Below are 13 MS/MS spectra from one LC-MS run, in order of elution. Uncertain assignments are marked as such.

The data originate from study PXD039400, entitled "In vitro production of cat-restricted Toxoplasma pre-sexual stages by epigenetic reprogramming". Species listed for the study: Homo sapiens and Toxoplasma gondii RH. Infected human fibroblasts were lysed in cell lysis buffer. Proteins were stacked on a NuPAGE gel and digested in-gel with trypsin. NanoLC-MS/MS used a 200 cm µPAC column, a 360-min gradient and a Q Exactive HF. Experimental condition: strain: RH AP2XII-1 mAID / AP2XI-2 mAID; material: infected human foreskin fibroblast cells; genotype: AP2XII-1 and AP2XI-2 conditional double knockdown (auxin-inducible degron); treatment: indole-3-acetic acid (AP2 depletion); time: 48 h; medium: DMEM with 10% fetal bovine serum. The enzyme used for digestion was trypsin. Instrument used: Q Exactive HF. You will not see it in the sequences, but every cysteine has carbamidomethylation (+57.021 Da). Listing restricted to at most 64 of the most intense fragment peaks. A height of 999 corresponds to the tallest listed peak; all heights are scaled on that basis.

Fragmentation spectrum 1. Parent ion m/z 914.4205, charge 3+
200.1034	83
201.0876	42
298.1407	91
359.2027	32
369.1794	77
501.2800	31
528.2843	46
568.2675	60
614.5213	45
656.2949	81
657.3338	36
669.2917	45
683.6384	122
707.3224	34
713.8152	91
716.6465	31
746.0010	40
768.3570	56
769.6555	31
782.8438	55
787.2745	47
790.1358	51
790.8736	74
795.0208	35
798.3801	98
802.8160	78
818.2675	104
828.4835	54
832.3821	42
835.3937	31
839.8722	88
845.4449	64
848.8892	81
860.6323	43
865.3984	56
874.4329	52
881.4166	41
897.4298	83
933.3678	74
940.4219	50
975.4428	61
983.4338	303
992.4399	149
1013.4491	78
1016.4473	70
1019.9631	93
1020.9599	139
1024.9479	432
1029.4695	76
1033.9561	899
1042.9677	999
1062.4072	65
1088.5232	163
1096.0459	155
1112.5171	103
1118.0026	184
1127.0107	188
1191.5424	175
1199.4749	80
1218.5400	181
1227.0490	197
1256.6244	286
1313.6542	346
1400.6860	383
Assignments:
  200.1034 y2-H2O
  201.0876 y2-NH3
  298.1407 int PAE
  369.1794 int PAEA
  713.8152 b12(2+)
  839.8722 b15-H2O(2+)
  848.8892 b15(2+)
  933.3678 b8
  983.4338 b18-H2O(2+)
  992.4399 b18(2+)
  1033.9561 b19-H2O(2+)
  1042.9677 b19(2+)
  1062.4072 b9
  1118.0026 b21-H2O(2+)
  1127.0107 b21(2+)
  1191.5424 b22(2+)
  1199.4749 b10
  1218.5400 b23-NH3(2+)
  1227.0490 b23(2+)
Interpretation: ECEGEKAEEHKVNGVEGTTPAEAAQA
P(correct): 0.90
Calculated mass: 2740.2246 Da | Precursor error: +5.5 ppm | Explained intensity: 49% | Protein match: CS domain protein (BN1205_059010, B9QQK5) | Position in protein: 207-232 | Measured neutral mass: 2740.240 Da

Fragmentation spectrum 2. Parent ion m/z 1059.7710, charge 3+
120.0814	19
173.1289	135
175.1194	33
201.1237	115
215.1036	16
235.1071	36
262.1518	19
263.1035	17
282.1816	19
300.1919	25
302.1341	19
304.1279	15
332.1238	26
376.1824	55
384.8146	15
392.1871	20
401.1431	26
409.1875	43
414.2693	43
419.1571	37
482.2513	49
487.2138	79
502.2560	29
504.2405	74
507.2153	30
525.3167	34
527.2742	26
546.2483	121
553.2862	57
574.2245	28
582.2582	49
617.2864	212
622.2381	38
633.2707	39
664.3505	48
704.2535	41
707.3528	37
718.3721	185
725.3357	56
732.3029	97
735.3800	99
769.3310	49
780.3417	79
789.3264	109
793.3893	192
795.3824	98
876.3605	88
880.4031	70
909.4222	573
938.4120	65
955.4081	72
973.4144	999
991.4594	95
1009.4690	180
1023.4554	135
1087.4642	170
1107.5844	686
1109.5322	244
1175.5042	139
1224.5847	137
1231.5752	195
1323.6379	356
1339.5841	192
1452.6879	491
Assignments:
  120.0814 Imm-F
  173.1289 a2
  175.1194 y1
  201.1237 b2
  262.1518 y2
  282.1816 b3-H2O
  300.1919 b3
  302.1341 int VDS
  409.1875 y3
  482.2513 y4-CH4SO
  487.2138 y9(2+)
  502.2560 b5
  546.2483 y4
  553.2862 y5-CH4SO
  617.2864 y5
  725.3357 y7-CH4SO
  732.3029 y6
  789.3264 y7
  876.3605 y8
  909.4222 y9-CH4SO
  955.4081 y9-H2O
  973.4144 y9
  1087.4642 y10
Interpretation: SLVDSFSNAFEEEDGDSSSSNPSGDAHM[Oxidation]SR
P(correct): 0.90
Calculated mass: 3176.2749 Da | Precursor error: +5.1 ppm | Explained intensity: 41% | Protein match: TAP42 family protein (TGRH88_059100, A0A7J6JT48) | Position in protein: 112-141 | Measured neutral mass: 3176.291 Da

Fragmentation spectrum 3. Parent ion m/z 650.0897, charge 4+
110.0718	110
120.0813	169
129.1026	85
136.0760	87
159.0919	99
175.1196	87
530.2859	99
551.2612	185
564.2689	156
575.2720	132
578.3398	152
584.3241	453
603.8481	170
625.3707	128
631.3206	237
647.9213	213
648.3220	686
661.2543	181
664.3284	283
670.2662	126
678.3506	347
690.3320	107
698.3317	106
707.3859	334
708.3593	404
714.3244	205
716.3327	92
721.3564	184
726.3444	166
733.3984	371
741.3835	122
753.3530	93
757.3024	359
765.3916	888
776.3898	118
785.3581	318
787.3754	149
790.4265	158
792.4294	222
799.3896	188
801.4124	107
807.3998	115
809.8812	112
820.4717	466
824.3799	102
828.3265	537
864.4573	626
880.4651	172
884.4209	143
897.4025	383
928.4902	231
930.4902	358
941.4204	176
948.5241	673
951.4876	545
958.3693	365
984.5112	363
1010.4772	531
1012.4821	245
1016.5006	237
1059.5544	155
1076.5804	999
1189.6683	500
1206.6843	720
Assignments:
  110.0718 Imm-H
  129.1026 y1-H2O
  136.0760 Imm-Y
  603.8481 y11(2+)
  625.3707 y5
  984.5112 y18-CH4SO(2+)
  1016.5006 y18(2+)
  1189.6683 y11-NH3
  1206.6843 y11
Interpretation: LGAGGPLGM[Oxidation]SHPYHPGSNLLHLLDK
P(correct): 0.60
Close rivals: anything else, 0.40
Measured neutral mass: 2596.330 Da

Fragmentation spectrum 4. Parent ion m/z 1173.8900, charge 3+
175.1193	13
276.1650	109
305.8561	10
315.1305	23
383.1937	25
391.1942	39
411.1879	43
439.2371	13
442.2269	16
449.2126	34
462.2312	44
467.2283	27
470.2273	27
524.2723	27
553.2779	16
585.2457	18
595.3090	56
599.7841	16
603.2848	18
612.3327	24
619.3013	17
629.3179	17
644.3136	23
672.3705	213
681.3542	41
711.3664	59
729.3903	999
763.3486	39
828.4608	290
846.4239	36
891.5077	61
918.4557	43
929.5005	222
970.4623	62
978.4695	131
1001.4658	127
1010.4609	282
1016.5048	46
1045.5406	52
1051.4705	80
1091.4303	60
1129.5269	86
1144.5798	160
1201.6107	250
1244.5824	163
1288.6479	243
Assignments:
  175.1193 y1
  276.1650 y2
  315.1305 b3
  391.1942 y3
  411.1879 b4-NH3
  462.2312 y4
  470.2273 int PESGV
  524.2723 b5-NH3
  595.3090 b6-NH3
  612.3327 b6
  672.3705 y6
  681.3542 b7-H2O
  711.3664 y7-H2O
  729.3903 y7
  828.4608 y8
  846.4239 b8
  929.5005 y9
  978.4695 y20-CH4SO(2+)
  1001.4658 y20-H2O(2+)
  1010.4609 y20(2+)
  1016.5048 b10-H2O
  1129.5269 y23-NH3(2+)
  1144.5798 y11
  1201.6107 y12
  1288.6479 y13
Interpretation: QGELLASFTSPGGPGTPESGVDM[Oxidation]SGSQTVGPLADTR
P(correct): 0.90
Calculated mass: 3518.6471 Da | Precursor error: +0.3 ppm | Explained intensity: 82% | Measured neutral mass: 3518.648 Da

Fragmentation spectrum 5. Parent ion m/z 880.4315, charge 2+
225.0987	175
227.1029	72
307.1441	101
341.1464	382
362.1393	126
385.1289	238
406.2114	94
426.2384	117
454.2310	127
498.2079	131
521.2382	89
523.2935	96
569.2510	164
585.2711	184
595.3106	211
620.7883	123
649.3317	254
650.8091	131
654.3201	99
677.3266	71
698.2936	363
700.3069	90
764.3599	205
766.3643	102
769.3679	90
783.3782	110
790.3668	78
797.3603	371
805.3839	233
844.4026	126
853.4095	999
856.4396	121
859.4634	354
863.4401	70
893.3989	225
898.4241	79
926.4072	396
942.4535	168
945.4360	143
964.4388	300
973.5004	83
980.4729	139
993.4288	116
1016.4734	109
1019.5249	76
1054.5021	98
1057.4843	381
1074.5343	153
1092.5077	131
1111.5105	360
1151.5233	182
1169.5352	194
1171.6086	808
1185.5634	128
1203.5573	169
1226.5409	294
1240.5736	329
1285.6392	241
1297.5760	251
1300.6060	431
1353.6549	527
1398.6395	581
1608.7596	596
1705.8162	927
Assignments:
  362.1393 b3
  649.3317 y5
  769.3679 b7-H2O
  859.4634 y7
  973.5004 y8
  1074.5343 y9
  1171.6086 y10
  1285.6392 y11
Interpretation: TMEINPTNPIMEELK
P(correct): 0.90
Calculated mass: 1758.8532 Da | Precursor error: -2.7 ppm | Explained intensity: 14% | Protein match: Heat shock protein 90 (BN1205_082150, A0A0F7V6Y1) | Position in protein: 610-624 | Measured neutral mass: 1758.848 Da

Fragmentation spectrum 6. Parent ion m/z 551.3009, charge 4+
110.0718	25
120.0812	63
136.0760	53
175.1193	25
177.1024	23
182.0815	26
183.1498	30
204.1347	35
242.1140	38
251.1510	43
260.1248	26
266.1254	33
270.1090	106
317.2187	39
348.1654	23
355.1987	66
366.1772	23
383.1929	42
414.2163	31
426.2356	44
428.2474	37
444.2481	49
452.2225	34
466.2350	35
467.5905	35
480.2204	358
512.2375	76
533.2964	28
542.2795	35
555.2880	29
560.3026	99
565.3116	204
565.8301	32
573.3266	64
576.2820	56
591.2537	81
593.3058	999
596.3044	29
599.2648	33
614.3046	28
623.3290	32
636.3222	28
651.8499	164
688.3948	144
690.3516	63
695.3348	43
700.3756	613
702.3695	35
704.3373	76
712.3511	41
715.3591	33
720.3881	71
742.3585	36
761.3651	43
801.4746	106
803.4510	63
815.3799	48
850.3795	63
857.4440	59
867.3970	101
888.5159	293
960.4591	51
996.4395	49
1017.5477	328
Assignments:
  110.0718 Imm-H
  204.1347 y2
  251.1510 b2
  270.1090 int PGD
  317.2187 y3
  348.1654 b3-H2O
  366.1772 b3
  383.1929 int LPGD
  428.2474 y4-NH3
  444.2481 int SLKD
  452.2225 a4
  480.2204 b4
  512.2375 int PGDIE
  560.3026 y5
  565.3116 a5
  565.8301 y10(2+)
  576.2820 b5-NH3
  593.3058 b5
  599.2648 int PGDIES
  651.8499 y12(2+)
  688.3948 y6
  690.3516 b6
  700.3756 y13(2+)
  801.4746 y7
  803.4510 b7
  888.5159 y8
  1017.5477 y9
Interpretation: HLDNLPLPGDIESLKDQLGK
P(correct): 0.99
Calculated mass: 2201.1692 Da | Precursor error: +2.4 ppm | Explained intensity: 71% | Protein match: Putative transmembrane protein (BN1205_014440, A0A0F7UMW9) | Position in protein: 318-337 | Measured neutral mass: 2201.174 Da

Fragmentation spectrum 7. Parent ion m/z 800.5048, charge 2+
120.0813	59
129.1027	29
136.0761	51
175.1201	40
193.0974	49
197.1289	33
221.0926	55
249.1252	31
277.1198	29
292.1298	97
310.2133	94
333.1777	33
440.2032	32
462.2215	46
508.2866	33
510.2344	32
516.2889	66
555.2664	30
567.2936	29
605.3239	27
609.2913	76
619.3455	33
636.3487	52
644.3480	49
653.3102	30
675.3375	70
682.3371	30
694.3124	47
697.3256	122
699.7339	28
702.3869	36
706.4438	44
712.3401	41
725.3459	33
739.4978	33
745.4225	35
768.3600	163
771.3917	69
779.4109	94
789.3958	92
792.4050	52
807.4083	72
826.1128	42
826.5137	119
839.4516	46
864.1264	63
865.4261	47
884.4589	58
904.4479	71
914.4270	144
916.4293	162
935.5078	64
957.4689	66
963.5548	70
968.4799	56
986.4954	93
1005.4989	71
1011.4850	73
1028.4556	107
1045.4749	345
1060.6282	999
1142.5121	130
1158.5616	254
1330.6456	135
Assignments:
  175.1201 y1
  197.1289 b2-H2O
  310.2133 b3-H2O
  826.5137 y8
  963.5548 y9
  1060.6282 y10
Interpretation: LTLVLPHSLALPVAR
P(correct): 0.90
Calculated mass: 1598.9872 Da | Precursor error: +4.9 ppm | Explained intensity: 25% | Protein match: Bacterial alpha-2-macroglobulin MG10 domain-containing protein (BN1205_038390, B9QNR2) | Position in protein: 474-488 | Measured neutral mass: 1598.995 Da

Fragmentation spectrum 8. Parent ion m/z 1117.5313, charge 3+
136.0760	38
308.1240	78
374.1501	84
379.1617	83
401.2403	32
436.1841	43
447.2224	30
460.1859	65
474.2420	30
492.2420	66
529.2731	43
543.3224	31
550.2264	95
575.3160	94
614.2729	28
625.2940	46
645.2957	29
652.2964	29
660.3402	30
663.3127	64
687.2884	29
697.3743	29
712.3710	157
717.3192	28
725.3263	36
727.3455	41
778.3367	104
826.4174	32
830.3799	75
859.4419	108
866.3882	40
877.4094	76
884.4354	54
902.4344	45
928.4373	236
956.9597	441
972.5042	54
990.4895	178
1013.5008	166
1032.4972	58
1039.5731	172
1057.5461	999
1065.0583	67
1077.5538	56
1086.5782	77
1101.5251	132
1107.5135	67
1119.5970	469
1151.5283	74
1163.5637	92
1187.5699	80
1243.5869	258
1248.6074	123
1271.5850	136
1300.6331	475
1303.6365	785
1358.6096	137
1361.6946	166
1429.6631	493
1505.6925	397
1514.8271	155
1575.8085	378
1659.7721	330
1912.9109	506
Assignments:
  136.0760 Imm-Y
  308.1240 b3
  379.1617 b4
  460.1859 int CVAE
  474.2420 b5-H2O
  492.2420 b5
  529.2731 y9(2+)
  575.3160 y5
  712.3710 y6
  830.3799 y15(2+)
  859.4419 y7
  928.4373 y17(2+)
  956.9597 y18(2+)
  1013.5008 y19(2+)
  1057.5461 y9
  1107.5135 b10-H2O
  1243.5869 y11
  1300.6331 y12
  1429.6631 y13
  1659.7721 y15
  1912.9109 y18
Interpretation: SGYALCTLCVAEIGPVTEEGGEPTFHTLEGR
P(correct): 0.90
Calculated mass: 3349.5595 Da | Precursor error: +3.8 ppm | Explained intensity: 50% | Protein match: Inosine triphosphate pyrophosphatase (TGRH88_036720, A0A7J6K656) | Position in protein: 131-161 | Measured neutral mass: 3349.572 Da

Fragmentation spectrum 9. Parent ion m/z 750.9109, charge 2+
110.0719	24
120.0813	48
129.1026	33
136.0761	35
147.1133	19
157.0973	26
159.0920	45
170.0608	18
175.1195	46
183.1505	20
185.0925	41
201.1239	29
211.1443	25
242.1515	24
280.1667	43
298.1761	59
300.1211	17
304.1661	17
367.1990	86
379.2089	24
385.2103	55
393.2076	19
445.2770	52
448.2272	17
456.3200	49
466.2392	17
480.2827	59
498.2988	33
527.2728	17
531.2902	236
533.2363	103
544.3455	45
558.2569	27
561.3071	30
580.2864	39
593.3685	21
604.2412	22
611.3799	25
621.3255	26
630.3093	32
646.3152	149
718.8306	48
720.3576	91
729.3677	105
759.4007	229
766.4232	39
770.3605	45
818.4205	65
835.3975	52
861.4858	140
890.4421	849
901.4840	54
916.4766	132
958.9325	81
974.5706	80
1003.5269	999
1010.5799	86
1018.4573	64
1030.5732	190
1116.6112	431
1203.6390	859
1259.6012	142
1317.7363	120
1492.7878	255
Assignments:
  157.0973 a2
  175.1195 y1
  183.1505 int PL-CO
  185.0925 b2
  201.1239 int LS
  211.1443 int PL
  280.1667 b3-H2O
  298.1761 b3
  304.1661 y2
  367.1990 b4-H2O
  385.2103 b4
  480.2827 b5-H2O
  498.2988 b5
  531.2902 y4
  593.3685 b6-H2O
  611.3799 b6
  646.3152 y5
  759.4007 y6
  890.4421 y7
  1003.5269 y8
  1116.6112 y9
  1203.6390 y10
Interpretation: SPLSLLMIDNIER
P(correct): 0.99
Calculated mass: 1499.8018 Da | Precursor error: +3.7 ppm | Explained intensity: 63% | Protein match: Vesicle-fusing ATPase (BN1205_009910, B9PVD8) | Position in protein: 594-606 | Measured neutral mass: 1499.807 Da
Further peaks fit a co-eluting peptide: IQHSITAQDHQPTPDSCIISMVVGQLK, charge 4, m/z 751.63; its peaks: y1 147.1133, b2 242.1515, b3 379.2089, y4 445.2770, b4 466.2392, y5 544.3455, y8 861.4858, y9 974.5706

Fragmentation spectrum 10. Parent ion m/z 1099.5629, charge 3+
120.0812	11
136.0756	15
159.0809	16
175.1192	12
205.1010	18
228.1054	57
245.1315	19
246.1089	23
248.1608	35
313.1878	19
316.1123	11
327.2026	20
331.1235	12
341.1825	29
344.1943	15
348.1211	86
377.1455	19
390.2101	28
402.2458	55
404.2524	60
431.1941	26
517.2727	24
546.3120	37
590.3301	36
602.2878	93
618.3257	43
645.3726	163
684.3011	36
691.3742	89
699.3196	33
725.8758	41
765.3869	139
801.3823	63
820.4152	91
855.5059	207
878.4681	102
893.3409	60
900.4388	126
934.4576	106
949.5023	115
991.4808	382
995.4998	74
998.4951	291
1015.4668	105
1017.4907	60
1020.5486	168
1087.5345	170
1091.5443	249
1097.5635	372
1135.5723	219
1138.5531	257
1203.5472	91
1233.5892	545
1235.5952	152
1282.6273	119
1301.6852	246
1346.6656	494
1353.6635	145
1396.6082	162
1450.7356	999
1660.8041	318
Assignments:
  120.0812 Imm-F
  136.0756 Imm-Y
  175.1192 y1
  205.1010 a2
  348.1211 b3
  402.2458 y4
  431.1941 int PAFD
  517.2727 y5
  618.3257 y6
  645.3726 int PPTIHV
  725.8758 y14(2+)
  765.3869 y7
  878.4681 y8
  949.5023 y9
  998.4951 y19(2+)
  1020.5486 y10
  1091.5443 b10
  1135.5723 y11
  1282.6273 y12
  1301.6852 b12
  1353.6635 y13
  1450.7356 y14
Interpretation: TMDVPPTIHVPLPPTSYPAFDAAIFTDIGGR
P(correct): 0.99
Calculated mass: 3295.6587 Da | Precursor error: +2.5 ppm | Explained intensity: 42% | Protein match: Serine-threonine phosophatase 2C (BN1205_023920, A0A0F7UXX2) | Position in protein: 10-40 | Measured neutral mass: 3295.667 Da

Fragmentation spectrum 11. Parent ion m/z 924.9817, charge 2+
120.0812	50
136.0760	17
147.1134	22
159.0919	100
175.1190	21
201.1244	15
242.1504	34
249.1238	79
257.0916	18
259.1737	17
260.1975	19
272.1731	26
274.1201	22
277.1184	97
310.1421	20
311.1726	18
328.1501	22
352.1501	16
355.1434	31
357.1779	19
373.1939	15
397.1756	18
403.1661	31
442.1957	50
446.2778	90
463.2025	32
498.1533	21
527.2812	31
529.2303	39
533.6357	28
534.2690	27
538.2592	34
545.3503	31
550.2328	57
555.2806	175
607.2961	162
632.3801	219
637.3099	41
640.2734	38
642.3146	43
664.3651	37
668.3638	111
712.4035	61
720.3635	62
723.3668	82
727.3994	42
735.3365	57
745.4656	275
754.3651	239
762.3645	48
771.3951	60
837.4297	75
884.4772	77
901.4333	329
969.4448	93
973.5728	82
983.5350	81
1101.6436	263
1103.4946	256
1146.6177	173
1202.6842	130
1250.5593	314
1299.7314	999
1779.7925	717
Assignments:
  120.0812 Imm-F
  147.1134 y1
  159.0919 Imm-W
  249.1238 a2
  260.1975 y2
  277.1184 b2
  310.1421 int PTE-H2O
  328.1501 int PTE
  357.1779 int ENI
  403.1661 int EWS
  442.1957 int PTEN
  446.2778 y3
  463.2025 b3
  545.3503 y4
  550.2328 b4
  555.2806 int PTENI
  632.3801 y5
  668.3638 int PTENII
  745.4656 y6
  1101.6436 y9
  1202.6842 y10
  1299.7314 y11
Interpretation: FEWSPTENIISVWIK
P(correct): 0.99
Calculated mass: 1847.9458 Da | Precursor error: +1.7 ppm | Explained intensity: 44% | Protein match: Eukaryotic translation initiation factor 3 subunit B (BN1205_053270, B9PYW7) | Position in protein: 393-407 | Measured neutral mass: 1847.949 Da
Further peaks fit a co-eluting peptide: LQSGGQQASHPFGDIFSDFFGGGFGGR, charge 3, m/z 925.10; its peaks: y1 175.1190, b2 242.1504, y7 607.2961, y8 754.3651, y9 901.4333, y11 1103.4946, y12 1250.5593

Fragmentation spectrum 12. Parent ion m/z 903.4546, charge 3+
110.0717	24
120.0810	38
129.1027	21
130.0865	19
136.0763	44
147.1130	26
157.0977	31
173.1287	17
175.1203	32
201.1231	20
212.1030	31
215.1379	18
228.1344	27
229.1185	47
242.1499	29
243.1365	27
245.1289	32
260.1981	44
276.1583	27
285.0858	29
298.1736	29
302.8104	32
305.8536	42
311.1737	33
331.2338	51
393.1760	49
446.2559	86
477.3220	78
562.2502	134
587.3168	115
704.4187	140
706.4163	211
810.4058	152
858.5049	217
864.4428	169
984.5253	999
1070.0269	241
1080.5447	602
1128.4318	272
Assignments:
  110.0717 Imm-H
  120.0810 Imm-F
  129.1027 a2
  130.0865 y1-NH3
  136.0763 Imm-Y
  147.1130 y1
  157.0977 b2
  228.1344 b3
  260.1981 y2
  311.1737 b4-H2O
  331.2338 y3
  393.1760 int GATY
  446.2559 y4
  706.4163 y6
  1080.5447 y10
Interpretation: VGATYFM[Oxidation]TYHTVLQTSADFIDALK
P(correct): 0.90
Calculated mass: 2707.3204 Da | Precursor error: +8.0 ppm | Explained intensity: 31% | Protein match: NPC intracellular cholesterol transporter 1 (NPC1, O15118) | Position in protein: 1033-1056 | Measured neutral mass: 2707.342 Da

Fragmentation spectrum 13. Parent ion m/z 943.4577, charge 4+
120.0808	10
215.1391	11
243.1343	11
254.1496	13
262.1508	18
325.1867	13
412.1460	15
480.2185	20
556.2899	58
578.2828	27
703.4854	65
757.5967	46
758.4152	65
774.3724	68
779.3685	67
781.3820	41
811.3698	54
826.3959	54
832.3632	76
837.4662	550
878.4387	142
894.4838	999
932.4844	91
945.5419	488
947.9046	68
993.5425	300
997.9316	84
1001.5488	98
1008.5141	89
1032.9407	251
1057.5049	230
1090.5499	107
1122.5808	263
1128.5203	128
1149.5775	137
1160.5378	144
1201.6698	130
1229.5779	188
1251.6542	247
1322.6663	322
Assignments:
  120.0808 Imm-F
  215.1391 int TL
  254.1496 int VGP
  262.1508 y2
  325.1867 int VGPA
  556.2899 y4
  832.3632 b14(2+)
  837.4662 y7
  894.4838 y8
  947.9046 b16(2+)
  993.5425 y9
  1032.9407 b18(2+)
  1122.5808 y10
  1251.6542 y11
  1322.6663 y12
Interpretation: RLM[Oxidation]EEDEDKETVGDACVALGTLAEEVGPAIFFSR
P(correct): 0.90
Calculated mass: 3769.7815 Da | Precursor error: +5.3 ppm | Explained intensity: 55% | Protein match: HEAT repeat-containing protein (BN1205_024070, B9PGR6) | Position in protein: 807-840 | Measured neutral mass: 3769.802 Da